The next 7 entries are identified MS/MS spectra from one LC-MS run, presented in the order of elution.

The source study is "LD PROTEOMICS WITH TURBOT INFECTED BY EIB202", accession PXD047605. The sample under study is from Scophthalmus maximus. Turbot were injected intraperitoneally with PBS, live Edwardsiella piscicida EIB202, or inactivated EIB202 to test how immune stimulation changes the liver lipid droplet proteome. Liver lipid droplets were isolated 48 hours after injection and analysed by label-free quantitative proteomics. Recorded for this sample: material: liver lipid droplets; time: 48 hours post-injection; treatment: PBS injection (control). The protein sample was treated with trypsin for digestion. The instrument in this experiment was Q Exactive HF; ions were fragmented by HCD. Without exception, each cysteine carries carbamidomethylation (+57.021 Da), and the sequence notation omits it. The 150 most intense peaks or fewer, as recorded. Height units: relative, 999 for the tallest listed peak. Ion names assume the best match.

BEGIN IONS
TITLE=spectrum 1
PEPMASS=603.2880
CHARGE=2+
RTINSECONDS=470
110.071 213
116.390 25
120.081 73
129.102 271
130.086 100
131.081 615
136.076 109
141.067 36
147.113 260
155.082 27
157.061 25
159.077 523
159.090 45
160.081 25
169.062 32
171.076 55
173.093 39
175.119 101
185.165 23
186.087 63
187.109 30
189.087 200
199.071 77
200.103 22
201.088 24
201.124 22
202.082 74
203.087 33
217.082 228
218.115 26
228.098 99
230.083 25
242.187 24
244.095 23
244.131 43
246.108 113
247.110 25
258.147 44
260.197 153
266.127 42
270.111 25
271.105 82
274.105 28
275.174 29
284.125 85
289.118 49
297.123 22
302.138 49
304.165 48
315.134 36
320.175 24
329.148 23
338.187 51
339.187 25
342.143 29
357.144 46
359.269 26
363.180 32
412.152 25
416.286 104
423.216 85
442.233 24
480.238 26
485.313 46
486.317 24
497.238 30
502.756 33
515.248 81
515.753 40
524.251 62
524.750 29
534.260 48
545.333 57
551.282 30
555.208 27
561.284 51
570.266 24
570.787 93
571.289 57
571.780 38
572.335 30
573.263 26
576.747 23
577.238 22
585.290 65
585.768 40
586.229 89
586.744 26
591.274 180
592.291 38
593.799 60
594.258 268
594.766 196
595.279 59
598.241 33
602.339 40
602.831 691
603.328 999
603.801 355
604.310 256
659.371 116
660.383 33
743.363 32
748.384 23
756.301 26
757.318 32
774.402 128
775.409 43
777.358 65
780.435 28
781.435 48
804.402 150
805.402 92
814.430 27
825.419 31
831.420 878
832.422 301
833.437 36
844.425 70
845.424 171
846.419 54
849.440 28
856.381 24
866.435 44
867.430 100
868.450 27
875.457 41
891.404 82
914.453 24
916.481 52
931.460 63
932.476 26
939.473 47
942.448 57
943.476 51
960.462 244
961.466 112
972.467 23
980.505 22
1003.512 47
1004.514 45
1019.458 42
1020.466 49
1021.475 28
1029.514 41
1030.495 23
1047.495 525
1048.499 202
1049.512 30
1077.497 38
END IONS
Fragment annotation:
831.420  y(8)
131.081  a(2)
1047.495  y(10)
159.077  b(2)
832.422  y(8) M+1
129.102  y(1)-18
147.113  y(1)
960.462  y(9)
217.082  int. SE
1048.499  y(10) M+1
189.087  int. SE-28
260.197  y(2)
774.402  y(7)
659.371  y(6)
246.108  b(3)
961.466  y(9) M+1
416.286  y(4)
130.086  y(1)-17
228.098  b(3)-18
515.248  y(10)-18(2+)
199.071  int. SE-18
524.251  y(10)(2+)
942.448  y(9)-18
545.333  y(5)
357.144  b(4)-18
775.409  y(7) M+1
515.753  y(10)-18(2+) M+1
141.067  b(2)-18
1049.512  y(10) M+2
524.750  y(10)(2+) M+1
274.105  int. SEG
218.115  a(3)
359.269  y(3)
247.110  b(3) M+1
160.081  b(2) M+1
242.187  y(2)-18
244.095  int. NE
Hits:
#1 SASEGDNEGVLK (prob. 99%)
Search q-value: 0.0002 | Precursor neutral mass: 1204.561 Da

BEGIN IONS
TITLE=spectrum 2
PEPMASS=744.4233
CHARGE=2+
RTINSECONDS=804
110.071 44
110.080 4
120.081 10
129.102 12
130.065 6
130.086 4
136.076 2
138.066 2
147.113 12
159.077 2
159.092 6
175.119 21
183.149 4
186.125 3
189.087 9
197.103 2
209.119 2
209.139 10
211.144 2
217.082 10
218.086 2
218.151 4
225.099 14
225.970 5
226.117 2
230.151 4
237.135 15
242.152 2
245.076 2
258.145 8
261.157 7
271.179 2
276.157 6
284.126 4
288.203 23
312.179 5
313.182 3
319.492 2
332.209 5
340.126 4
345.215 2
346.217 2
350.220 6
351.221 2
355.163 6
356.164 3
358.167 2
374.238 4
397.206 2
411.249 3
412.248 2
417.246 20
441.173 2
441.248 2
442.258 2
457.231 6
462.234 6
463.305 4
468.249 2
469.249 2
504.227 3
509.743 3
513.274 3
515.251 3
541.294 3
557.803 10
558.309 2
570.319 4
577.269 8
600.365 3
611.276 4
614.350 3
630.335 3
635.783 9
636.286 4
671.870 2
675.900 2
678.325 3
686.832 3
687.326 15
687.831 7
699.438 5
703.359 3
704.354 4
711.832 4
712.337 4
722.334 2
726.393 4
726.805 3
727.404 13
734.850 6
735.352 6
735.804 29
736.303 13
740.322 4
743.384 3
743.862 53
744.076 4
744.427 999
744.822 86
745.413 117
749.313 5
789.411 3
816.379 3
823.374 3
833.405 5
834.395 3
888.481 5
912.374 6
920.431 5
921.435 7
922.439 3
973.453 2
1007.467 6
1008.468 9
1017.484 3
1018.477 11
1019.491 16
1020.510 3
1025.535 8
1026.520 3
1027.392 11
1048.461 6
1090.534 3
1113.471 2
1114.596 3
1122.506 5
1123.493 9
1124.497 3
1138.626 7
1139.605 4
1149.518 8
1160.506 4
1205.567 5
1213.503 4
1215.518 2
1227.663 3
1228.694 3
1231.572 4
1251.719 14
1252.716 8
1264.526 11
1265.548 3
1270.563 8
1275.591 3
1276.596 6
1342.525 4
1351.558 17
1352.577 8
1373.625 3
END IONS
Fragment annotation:
744.427  parent(2+)
110.071  imm(H)
237.135  b(2)
1251.719  y(11)
147.113  y(1)
129.102  y(1)-18
209.139  a(2)
557.803  b(10)(2+)
1252.716  y(11) M+1
1025.535  y(9)
261.157  y(2)
1138.626  y(10)
350.220  b(3)
332.209  b(3)-18
699.438  b(6)
888.481  y(8)
130.086  y(1)-17
374.238  y(3)
463.305  b(4)
789.411  y(7)
600.365  b(5)
513.274  y(9)(2+)
1114.596  b(10)
614.350  b(11)(2+)
675.900  y(12)(2+)
558.309  b(10)(2+) M+1
351.221  b(3) M+1
Hits:
#1 HVILHVQSAEINK (prob. 99%)
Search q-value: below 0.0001 | Precursor neutral mass: 1486.832 Da
Looks chimeric with: HSDTGLEGDDWEK, charge 2, m/z 744.82; its peaks: b(2) 225.099, y(2) 276.157, b(3) 340.126, b(4) 441.173, y(3) 462.234, b(6) 611.276, b(7) 740.322, y(6) 749.313, b(9) 912.374, b(10) 1027.392, y(9) 1048.461, b(12) 1342.525

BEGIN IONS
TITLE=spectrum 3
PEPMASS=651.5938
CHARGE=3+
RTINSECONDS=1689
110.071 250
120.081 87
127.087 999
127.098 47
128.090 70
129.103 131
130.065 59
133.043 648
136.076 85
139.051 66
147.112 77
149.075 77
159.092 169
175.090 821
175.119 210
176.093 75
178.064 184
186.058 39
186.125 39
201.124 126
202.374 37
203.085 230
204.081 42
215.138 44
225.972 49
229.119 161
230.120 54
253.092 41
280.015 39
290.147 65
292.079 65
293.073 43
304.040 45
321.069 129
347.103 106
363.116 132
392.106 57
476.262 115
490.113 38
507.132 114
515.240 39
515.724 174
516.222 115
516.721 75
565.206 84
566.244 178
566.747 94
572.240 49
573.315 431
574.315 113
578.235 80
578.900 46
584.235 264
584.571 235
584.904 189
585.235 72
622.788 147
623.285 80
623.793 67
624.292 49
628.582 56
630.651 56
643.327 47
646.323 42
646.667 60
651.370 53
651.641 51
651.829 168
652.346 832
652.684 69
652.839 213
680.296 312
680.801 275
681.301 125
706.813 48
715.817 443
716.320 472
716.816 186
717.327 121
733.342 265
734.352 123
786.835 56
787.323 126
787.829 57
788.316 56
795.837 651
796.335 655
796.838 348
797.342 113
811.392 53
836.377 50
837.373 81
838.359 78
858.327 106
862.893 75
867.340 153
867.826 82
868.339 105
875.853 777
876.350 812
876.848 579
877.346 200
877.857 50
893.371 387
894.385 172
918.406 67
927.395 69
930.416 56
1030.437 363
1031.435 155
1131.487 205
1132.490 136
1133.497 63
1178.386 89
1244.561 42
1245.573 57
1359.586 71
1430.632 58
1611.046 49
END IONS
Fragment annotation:
175.090  a(2)
876.350  y(14)(2+) M+1
875.853  y(14)(2+)
796.335  y(13)(2+) M+1
795.837  y(13)(2+)
133.043  imm(C(cam))
876.848  y(14)(2+) M+2
716.320  y(6)-17
715.817  y(12)(2+)
573.315  y(5)
893.371  y(7)
1030.437  y(8)
796.838  y(13)(2+) M+2
680.296  y(11)(2+)
680.801  y(11)(2+) M+1
733.342  y(6)
584.235  y(14)(3+)
110.071  imm(H)
584.571  y(14)(3+) M+1
203.085  b(2)
175.119  y(1)
1131.487  y(9)
877.346  y(14)(2+) M+3
584.904  y(14)(3+) M+2
566.244  y(9)(2+)
515.724  y(8)(2+)
229.119  int. DL
1031.435  y(8) M+1
867.340  y(14)-17(2+)
622.788  y(10)(2+)
1132.490  y(9) M+1
363.116  b(3)
321.069  int. CC
787.323  y(13)-17(2+)
201.124  int. DL-28
681.301  y(11)(2+) M+2
734.352  y(6) M+1
717.327  y(6)-17 M+1
516.222  y(8)(2+) M+1
476.262  y(4)
507.132  int. CCAD
574.315  y(5) M+1
797.342  y(13)(2+) M+3
347.103  int. CAD
566.747  y(9)(2+) M+1
120.081  imm(F)
623.285  y(10)(2+) M+1
516.721  y(8)(2+) M+2
176.093  a(2) M+1
585.235  y(14)(3+) M+3
1359.586  y(11)
292.079  int. MC
1133.497  y(9) M+2
1430.632  y(12)
392.106  int. CCA
787.829  y(13)-17(2+) M+1
1245.573  y(10) M+1
786.835  y(13)-18(2+)
230.120  int. DL M+1
706.813  y(12)-18(2+)
215.138  int. LT
293.073  int. CC-28
1244.561  y(10)
Hits:
#1 AMCCADLTHCCPPGFR (prob. 99%)
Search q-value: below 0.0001 | Precursor neutral mass: 1951.760 Da

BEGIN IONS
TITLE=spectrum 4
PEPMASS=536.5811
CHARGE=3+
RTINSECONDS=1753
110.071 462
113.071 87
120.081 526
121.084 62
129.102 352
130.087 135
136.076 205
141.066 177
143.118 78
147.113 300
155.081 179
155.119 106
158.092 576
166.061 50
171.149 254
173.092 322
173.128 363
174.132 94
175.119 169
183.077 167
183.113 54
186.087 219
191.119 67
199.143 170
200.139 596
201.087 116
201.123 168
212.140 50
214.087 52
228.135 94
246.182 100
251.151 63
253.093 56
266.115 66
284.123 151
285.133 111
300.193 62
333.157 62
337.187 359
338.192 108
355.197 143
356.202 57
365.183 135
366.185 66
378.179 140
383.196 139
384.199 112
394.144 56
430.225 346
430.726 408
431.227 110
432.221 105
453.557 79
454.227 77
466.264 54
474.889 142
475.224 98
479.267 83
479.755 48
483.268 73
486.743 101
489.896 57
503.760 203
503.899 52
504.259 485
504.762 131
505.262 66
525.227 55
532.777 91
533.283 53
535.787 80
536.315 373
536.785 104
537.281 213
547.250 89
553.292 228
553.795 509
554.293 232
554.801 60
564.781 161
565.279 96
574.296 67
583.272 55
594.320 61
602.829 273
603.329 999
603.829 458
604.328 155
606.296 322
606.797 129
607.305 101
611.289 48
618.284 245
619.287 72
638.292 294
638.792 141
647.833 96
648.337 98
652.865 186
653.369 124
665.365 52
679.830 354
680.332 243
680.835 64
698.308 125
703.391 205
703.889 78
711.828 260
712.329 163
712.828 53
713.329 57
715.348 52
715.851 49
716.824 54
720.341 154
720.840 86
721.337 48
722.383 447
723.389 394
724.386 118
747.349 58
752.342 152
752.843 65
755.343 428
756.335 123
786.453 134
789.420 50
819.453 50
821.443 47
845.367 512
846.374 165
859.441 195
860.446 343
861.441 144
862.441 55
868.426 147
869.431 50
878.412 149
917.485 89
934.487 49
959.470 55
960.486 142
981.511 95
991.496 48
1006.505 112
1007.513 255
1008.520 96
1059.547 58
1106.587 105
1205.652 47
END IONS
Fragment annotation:
158.092  a(2)
120.081  imm(F)
110.071  imm(H)
755.343  y(6)
679.830  y(11)-64(2+)
606.296  y(10)-64(2+)
638.292  y(10)(2+)
711.828  y(11)(2+)
618.284  y(5)
680.332  y(11)-64(2+) M+1
186.087  b(2)
175.119  y(1)
712.329  y(11)(2+) M+1
564.781  y(9)(2+)
868.426  y(7)
474.889  y(11)(3+)
638.792  y(10)(2+) M+1
378.179  y(6)(2+)
606.797  y(10)-64(2+) M+1
432.221  y(3)
475.224  y(11)(3+) M+1
565.279  y(9)(2+) M+1
981.511  y(8)
532.777  y(9)-64(2+)
547.250  y(4)
619.287  y(5) M+1
680.835  y(11)-64(2+) M+2
121.084  imm(F) M+1
333.157  b(3)
747.349  y(12)(2+)
713.329  y(11)(2+) M+3
712.828  y(11)(2+) M+2
533.283  y(9)-64(2+) M+1
715.348  y(12)-64(2+)
869.431  y(7) M+1
715.851  y(12)-64(2+) M+1
Hits:
#1 NAFM[Oxidation]M[Oxidation]LIHADQER (prob. 99%)
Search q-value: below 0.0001 | Precursor neutral mass: 1606.721 Da
Looks chimeric with: EATVVVFHGAQGYVK, charge 3, m/z 535.62; its peaks: y(1) 147.113, b(2) 201.087, y(2) 246.182, y(4) 466.264, y(6) 665.365, y(7) 722.383, y(8) 859.441, y(9) 1006.505

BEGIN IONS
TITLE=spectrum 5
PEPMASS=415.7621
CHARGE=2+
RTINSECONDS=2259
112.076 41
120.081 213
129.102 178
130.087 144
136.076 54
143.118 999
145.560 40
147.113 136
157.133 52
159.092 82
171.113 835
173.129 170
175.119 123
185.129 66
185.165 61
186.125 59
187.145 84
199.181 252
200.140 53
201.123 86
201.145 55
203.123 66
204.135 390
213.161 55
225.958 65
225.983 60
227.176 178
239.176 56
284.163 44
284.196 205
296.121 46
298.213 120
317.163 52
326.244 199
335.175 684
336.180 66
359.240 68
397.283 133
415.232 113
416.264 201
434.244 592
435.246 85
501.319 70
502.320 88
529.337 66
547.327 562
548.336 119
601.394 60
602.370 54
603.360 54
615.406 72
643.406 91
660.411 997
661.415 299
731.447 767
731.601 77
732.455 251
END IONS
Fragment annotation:
143.118  a(2)
660.411  y(6)
171.113  b(2)
731.447  y(7)
335.175  y(3)
434.244  y(4)
547.327  y(5)
204.135  y(2)
661.415  y(6) M+1
199.181  int. LL-28
732.455  y(7) M+1
284.196  b(3)
326.244  int. LLV
227.176  int. LL
129.102  y(1)-18
130.087  y(1)-17
147.113  y(1)
397.283  b(4)
298.213  int. ALL
435.246  y(4) M+1
336.180  y(3) M+1
185.129  int. AL
185.165  int. LV-28
186.125  y(2)-18
213.161  int. LV
157.133  int. AL-28
317.163  y(3)-18
Hits:
#1 VALLVMGK (prob. 99%)
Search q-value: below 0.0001 | Precursor neutral mass: 829.510 Da

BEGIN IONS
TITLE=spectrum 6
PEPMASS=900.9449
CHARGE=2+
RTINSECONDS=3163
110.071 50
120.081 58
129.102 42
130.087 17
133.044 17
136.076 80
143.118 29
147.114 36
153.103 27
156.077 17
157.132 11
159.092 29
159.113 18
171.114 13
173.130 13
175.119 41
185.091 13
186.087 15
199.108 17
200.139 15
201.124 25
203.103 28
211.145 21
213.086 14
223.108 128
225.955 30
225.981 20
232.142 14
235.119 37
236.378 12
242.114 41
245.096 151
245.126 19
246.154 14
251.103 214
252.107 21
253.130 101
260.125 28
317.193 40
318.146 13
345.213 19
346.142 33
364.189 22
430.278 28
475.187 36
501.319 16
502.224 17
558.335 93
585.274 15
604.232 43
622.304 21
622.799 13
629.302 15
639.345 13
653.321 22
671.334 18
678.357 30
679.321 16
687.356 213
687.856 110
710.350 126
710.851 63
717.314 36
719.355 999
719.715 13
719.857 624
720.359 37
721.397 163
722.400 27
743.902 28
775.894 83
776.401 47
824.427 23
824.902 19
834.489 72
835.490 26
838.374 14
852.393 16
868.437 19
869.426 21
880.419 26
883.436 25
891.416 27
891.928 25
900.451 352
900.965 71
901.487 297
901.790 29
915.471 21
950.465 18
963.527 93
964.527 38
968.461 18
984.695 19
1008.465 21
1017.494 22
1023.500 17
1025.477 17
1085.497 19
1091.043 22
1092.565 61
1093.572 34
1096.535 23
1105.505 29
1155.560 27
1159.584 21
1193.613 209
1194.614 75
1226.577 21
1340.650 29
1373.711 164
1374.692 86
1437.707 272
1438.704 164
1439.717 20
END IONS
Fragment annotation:
719.355  y(13)(2+)
719.857  y(13)(2+) M+1
1437.707  y(13)
251.103  b(2)
687.356  y(13)-64(2+)
1193.613  y(11)
1438.704  y(13) M+1
1373.711  y(13)-64
721.397  y(7)
245.096  int. PM[Oxidation]
223.108  a(2)
710.350  y(13)-18(2+)
687.856  y(13)-64(2+) M+1
558.335  y(6)
963.527  y(9)
775.894  y(14)(2+)
136.076  imm(Y)
1194.614  y(11) M+1
834.489  y(8)
710.851  y(13)-18(2+) M+1
1092.565  y(10)
776.401  y(14)(2+) M+1
604.232  int. PM[Oxidation]TEE
175.119  y(1)
317.193  y(3)
964.527  y(9) M+1
720.359  y(13)(2+) M+2
475.187  int. PM[Oxidation]TE
717.314  int. PM[Oxidation]TEEI
1093.572  y(10) M+1
346.142  int. PM[Oxidation]T
1340.650  y(12)
743.902  y(14)-64(2+)
430.278  y(4)
722.400  y(7) M+1
835.490  y(8) M+1
364.189  b(3)
252.107  b(2) M+1
211.145  int. IP
1439.717  y(13) M+2
501.319  y(5)
246.154  y(2)
838.374  b(7)
Hits:
#1 SYIPM[Oxidation]TEEIYGAIAAR (prob. 99%)
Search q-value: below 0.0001 | Precursor neutral mass: 1799.875 Da

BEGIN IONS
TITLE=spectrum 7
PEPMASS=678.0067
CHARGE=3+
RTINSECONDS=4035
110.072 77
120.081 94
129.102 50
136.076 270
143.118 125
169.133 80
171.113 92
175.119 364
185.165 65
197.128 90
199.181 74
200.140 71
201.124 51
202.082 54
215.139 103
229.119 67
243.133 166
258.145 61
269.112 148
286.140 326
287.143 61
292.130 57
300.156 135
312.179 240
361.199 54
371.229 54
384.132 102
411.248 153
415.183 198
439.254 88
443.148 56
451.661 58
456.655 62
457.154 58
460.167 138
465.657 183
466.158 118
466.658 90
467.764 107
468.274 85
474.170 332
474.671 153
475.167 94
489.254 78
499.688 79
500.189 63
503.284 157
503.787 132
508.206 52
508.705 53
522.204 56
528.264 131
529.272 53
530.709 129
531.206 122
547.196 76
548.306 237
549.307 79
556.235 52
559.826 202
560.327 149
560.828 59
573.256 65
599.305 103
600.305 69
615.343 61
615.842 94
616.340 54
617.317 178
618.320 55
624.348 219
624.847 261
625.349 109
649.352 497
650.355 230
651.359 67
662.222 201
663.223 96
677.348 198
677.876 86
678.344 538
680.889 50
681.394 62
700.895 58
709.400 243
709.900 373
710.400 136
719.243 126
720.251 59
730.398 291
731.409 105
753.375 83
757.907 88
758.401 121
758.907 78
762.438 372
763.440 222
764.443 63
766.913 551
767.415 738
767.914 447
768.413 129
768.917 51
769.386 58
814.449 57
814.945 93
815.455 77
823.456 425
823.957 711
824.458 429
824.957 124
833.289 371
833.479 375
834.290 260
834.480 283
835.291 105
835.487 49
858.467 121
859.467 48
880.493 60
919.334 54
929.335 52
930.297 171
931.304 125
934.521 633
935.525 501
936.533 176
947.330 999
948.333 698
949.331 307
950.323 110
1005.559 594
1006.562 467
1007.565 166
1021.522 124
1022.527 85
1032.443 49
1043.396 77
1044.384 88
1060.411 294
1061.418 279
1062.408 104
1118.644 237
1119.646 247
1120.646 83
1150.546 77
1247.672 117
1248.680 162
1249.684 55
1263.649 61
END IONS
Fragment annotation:
175.119  y(1)
730.398  y(5)
136.076  imm(Y)
617.317  y(4)
460.167  b(4)
1021.522  y(7)
858.467  y(6)
599.305  y(4)-18
1022.527  y(7) M+1
489.254  y(3)
600.305  y(4)-18 M+1
573.256  b(5)
1263.649  y(9)
443.148  b(4)-17
618.320  y(4) M+1
361.199  y(2)
202.082  b(2)
859.467  y(6) M+1
Hits:
#1 NSEEIPVLEYQLQQWR (prob. 90%)
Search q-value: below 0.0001 | Precursor neutral mass: 2030.998 Da
Looks chimeric with: MHDYDGNNLLDGLELATAITHVHR, charge 4, m/z 677.08; its peaks: y(2) 312.179, b(3) 384.132, y(3) 411.248, b(4) 547.196, y(4) 548.306, y(5) 649.352, b(5) 662.222, b(6) 719.243, y(6) 762.438, b(7) 833.289, y(7) 833.479, y(8) 934.521, b(8) 947.330, y(9) 1005.559, b(9) 1060.411, y(10) 1118.644